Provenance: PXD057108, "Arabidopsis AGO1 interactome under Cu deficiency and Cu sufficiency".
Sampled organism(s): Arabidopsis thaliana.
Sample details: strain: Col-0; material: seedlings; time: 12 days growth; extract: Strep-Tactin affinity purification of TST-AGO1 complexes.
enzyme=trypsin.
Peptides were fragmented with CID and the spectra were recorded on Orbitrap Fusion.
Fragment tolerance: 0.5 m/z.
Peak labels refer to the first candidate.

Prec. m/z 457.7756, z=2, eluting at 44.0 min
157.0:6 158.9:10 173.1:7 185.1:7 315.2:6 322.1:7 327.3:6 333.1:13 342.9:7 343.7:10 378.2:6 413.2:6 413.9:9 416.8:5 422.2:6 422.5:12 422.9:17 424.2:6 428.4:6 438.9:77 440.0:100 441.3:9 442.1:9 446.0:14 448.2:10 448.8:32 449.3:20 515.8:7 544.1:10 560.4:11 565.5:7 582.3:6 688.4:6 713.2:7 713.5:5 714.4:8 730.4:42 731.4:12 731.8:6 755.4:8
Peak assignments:
  333.1 y3 +GTR
  446.0 y4 +I
  560.4 y5 +N
  730.4 y7 +GL
  422.5 y8^2+ +L
  185.1 b2 +AL
  582.3 b6
  315.2 y3-18
  713.5 y7-17
  327.3 a4
  448.8 precursor-18^2+
  731.4 y7 isotope
Call: ALGLNIGTR (confidence 99%)
Calculated mass: 913.5345 Da
Measured neutral mass: 913.537 Da